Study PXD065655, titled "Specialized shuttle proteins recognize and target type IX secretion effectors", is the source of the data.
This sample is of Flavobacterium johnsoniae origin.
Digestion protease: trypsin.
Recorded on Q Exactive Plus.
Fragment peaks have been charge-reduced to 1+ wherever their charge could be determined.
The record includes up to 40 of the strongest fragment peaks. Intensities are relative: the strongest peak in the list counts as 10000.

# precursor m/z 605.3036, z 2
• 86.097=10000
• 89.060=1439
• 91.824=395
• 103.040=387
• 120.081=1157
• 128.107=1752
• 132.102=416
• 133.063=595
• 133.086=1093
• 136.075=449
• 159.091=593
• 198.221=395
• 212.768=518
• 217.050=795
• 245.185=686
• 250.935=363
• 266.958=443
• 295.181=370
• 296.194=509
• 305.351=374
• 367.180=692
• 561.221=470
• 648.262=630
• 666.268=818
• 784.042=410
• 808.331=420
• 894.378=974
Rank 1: QTYADSLDALL
Match probability: 0.90
Molecular formula: C53H84N12O20
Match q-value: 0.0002
Organism: Flavobacterium johnsoniae
Precursor neutral mass: 1208.593 Da
Fragment ions: y1 132.10; y2 245.19; b6 666.27; b8 894.38; b5-H2O 561.22; b6-H2O 648.26; imm L/I 86.10; imm Y 136.08